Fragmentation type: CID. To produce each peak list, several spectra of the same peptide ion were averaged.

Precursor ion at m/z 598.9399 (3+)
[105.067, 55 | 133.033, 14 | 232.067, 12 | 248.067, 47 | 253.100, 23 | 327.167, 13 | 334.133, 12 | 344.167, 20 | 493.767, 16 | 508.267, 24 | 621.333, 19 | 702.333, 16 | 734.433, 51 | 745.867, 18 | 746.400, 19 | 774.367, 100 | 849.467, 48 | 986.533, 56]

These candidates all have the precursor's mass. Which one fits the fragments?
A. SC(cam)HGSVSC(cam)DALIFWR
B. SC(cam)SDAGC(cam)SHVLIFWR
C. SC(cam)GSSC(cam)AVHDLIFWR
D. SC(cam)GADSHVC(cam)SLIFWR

Option C. b and y ions with a match: 5 for A, 5 for B, 10 for C and 6 for D.

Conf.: 99%
Fragment ions: [(774.367, "y13²⁺"), (986.533, "y7"), (734.433, "y5"), (849.467, "y6"), (248.067, "b2"), (508.267, "y3"), (344.167, "y2-NH3"), (621.333, "y4"), (745.867, "y12²⁺"), (702.333, "y11²⁺"), (493.767, "y7²⁺")]